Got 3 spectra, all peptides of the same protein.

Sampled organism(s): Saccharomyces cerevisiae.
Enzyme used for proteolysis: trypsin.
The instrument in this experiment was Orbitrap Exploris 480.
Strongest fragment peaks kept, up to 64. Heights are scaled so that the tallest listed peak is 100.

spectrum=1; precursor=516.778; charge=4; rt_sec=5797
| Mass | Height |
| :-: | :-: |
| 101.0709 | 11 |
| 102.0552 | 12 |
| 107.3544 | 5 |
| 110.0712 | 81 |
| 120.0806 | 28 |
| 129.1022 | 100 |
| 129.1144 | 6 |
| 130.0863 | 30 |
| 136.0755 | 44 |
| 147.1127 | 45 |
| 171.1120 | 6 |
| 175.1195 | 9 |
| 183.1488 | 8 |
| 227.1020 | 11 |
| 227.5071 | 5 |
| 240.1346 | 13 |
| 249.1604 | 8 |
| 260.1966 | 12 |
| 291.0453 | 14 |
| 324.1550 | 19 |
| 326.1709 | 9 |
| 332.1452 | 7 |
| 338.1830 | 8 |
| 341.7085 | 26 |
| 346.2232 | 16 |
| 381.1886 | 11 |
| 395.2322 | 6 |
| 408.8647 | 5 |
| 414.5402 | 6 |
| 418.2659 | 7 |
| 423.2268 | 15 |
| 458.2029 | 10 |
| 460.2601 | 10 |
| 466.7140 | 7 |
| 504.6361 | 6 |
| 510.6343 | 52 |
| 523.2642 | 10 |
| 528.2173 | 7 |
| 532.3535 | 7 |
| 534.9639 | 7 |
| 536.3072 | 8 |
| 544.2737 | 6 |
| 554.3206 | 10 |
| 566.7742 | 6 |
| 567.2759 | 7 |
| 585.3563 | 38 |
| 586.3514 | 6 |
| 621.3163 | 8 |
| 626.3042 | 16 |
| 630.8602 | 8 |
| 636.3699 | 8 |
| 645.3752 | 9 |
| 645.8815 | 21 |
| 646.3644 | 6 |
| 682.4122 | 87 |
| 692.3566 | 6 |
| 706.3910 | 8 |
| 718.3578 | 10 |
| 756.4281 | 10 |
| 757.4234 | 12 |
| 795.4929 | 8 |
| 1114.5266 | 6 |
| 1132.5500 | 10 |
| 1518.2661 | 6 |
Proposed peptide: KDHM[+15.9949]YLQLSHLPPEVLK
Assignment confidence: firm, 99%
Explained peaks: [(147.1127, "y1"), (260.1966, "y2"), (585.3563, "y5"), (682.4122, "y6"), (341.7085, "y6^2"), (795.4929, "y7"), (630.8602, "y11^2"), (381.1886, "b3"), (528.2173, "b4"), (466.7140, "b7^2"), (523.2642, "b8^2"), (1132.5500, "b9"), (566.7742, "b9^2"), (129.1022, "y1-18"), (130.0863, "y1-17"), (227.1020, "b2-17"), (458.2029, "b7-17^2"), (1114.5266, "b9-18"), (626.3042, "b10-18^2"), (324.1550, "internal-PPE"), (326.1709, "internal-PEV"), (338.1830, "internal-LSH"), (536.3072, "internal-PPEVL"), (101.0709, "immonium Q"), (102.0552, "immonium E"), (110.0712, "immonium H"), (136.0755, "immonium Y"), (567.2759, "b9^2 isotope")]

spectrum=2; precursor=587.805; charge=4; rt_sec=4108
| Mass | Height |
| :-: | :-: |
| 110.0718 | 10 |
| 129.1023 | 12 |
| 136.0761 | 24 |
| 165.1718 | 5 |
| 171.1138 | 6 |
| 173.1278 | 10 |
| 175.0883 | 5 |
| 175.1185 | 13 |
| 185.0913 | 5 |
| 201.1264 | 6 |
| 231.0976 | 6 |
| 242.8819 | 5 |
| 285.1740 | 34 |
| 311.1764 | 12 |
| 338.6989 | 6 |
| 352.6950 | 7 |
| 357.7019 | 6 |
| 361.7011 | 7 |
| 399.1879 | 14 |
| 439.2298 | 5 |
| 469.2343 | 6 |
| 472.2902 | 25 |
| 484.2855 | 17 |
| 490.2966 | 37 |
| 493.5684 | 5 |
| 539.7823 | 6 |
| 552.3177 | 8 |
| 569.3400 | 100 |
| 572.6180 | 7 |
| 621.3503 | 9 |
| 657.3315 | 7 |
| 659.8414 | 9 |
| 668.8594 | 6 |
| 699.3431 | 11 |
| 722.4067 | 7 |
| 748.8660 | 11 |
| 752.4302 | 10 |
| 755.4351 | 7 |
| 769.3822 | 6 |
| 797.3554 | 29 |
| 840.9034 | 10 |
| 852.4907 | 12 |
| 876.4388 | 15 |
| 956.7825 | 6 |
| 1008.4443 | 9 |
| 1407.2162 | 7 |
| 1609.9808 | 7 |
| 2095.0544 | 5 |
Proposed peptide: RVIDHTLDEKEC[+57.0215]PSVPPTVR
Assignment confidence: firm, 99%
Explained peaks: [(175.1185, "y1"), (472.2902, "y4"), (569.3400, "y5"), (285.1740, "y5^2"), (755.4351, "y7"), (852.4907, "y8"), (484.2855, "b4"), (621.3503, "b5"), (311.1764, "b5^2"), (722.4067, "b6"), (361.7011, "b6^2"), (668.8594, "b11^2"), (748.8660, "b12^2"), (840.9034, "b14^2"), (552.3177, "y5-17"), (352.6950, "b6-18^2"), (659.8414, "b11-18^2"), (185.0913, "internal-PS"), (110.0718, "immonium H")]

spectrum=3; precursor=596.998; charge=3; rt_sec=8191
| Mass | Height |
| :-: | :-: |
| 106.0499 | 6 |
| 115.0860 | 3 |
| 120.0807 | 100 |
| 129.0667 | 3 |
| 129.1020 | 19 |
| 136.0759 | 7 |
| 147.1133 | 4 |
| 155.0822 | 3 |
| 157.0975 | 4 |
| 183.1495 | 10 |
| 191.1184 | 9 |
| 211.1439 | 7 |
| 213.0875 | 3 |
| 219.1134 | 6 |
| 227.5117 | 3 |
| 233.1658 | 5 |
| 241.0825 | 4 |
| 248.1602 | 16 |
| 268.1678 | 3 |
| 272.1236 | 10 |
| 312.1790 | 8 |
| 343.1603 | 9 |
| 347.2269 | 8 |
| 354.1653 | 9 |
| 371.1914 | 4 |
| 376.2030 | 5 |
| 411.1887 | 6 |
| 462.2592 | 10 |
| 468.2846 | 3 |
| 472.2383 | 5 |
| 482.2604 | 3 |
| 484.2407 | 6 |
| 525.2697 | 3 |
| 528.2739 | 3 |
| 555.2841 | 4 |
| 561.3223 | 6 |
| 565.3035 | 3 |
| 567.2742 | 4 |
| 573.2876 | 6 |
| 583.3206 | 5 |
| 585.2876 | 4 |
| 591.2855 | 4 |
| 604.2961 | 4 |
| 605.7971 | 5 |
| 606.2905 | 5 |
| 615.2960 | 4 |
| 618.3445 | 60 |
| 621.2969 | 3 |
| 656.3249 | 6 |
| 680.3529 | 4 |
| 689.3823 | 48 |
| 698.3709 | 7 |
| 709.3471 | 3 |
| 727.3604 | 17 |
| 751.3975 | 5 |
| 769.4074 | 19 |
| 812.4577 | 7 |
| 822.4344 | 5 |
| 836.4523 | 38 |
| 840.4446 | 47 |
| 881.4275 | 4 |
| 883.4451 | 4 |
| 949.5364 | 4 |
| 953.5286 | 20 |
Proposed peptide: LPGISETAAIFAGVDVTK
Assignment confidence: firm, 99%
Explained peaks: [(147.1133, "y1"), (248.1602, "y2"), (347.2269, "y3"), (462.2592, "y4"), (561.3223, "y5"), (618.3445, "y6"), (689.3823, "y7"), (836.4523, "y8"), (949.5364, "y9"), (211.1439, "b2"), (268.1678, "b3"), (468.2846, "b5"), (698.3709, "b7"), (769.4074, "b8"), (840.4446, "b9"), (953.5286, "b10"), (129.1020, "y1-18"), (680.3529, "b7-18"), (751.3975, "b8-18"), (822.4344, "b9-18"), (183.1495, "a2"), (129.0667, "internal-AG"), (155.0822, "internal-PG"), (157.0975, "internal-GV"), (191.1184, "internal-FA-28"), (219.1134, "internal-FA"), (272.1236, "internal-GVD"), (343.1603, "internal-AGVD"), (371.1914, "internal-GVDV"), (484.2407, "internal-PGISE"), (585.2876, "internal-PGISET"), (120.0807, "immonium F")]

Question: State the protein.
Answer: Succinate dehydrogenase [ubiquinone] flavoprotein subunit, mitochondrial (SDH1, Q00711).

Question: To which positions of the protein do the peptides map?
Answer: KDHMYLQLSHLPPEVLK (352-368), LPGISETAAIFAGVDVTK (371-388), RVIDHTLDEKECPSVPPTVR (619-638).

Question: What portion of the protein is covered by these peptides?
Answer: 55/640 residues (9%).